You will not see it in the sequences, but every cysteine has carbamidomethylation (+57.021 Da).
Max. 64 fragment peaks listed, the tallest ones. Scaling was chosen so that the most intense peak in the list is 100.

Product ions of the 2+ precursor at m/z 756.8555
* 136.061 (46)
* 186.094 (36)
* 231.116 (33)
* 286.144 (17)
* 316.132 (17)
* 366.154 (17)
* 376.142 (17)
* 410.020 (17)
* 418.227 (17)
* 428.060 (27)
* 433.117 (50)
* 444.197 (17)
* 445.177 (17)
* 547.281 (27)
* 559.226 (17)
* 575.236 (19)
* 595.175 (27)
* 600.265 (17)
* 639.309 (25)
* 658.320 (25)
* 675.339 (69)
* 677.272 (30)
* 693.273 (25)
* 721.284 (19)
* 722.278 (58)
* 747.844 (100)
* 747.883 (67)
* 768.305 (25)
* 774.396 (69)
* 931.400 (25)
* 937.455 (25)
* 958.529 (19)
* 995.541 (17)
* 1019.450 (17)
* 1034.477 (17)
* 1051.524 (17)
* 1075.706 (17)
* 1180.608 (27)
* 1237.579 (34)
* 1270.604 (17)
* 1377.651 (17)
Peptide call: QFGENYVQEGVDK (99%)
Elemental formula: C66H97N17O24
Theoretical neutral mass: 1511.6892 Da
Error: +4.8 ppm
Share of listed intensity explained: 47%
Backbone bonds with an ion: 7 of 12
From protein: Pyridoxal phosphate homeostasis protein (yggS, P67082)
Order not fixed by the main ion series: Q1-F2, G3-E4, G10-K13
Peaks accounted for: {"prec-H2O++": 747.844, "y(6)": 675.339, "y(7)": 774.396, "b(6)-NH3": 722.278, "y(11)": 1237.579, "y(5)": 547.281, "y(6)-NH3": 658.320, "y(8)": 937.455, "b(6)-H2O": 721.284, "b(3)-NH3": 316.132, "b(5)-NH3": 559.226, "y(9)-NH3": 1034.477, "internal-EGV": 286.144, "y(4)": 418.227, "b(4)-H2O": 444.197, "b(4)-NH3": 445.177, "y(9)": 1051.524}

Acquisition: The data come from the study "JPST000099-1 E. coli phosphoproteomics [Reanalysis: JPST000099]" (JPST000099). The sample was sourced from Escherichia coli. Recorded for this sample: extract: phosphopeptide enrichment. Proteins were cut into peptides with trypsin. Instrument of acquisition: TripleTOF 5600.